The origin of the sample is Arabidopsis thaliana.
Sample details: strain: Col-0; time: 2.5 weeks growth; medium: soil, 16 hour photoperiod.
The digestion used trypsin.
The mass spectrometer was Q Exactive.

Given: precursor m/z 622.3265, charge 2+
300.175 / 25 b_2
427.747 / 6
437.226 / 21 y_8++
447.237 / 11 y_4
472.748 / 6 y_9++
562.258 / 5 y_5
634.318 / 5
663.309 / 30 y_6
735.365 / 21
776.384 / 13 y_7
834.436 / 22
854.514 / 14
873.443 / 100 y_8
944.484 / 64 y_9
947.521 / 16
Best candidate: LWAPITDSNAR
Match probability: 99%
Also possible: -
PTMs: none; Explained intensity: 76%; Backbone bonds with an ion: 6 of 10; Order taken from the database: L1-W2, S8-R11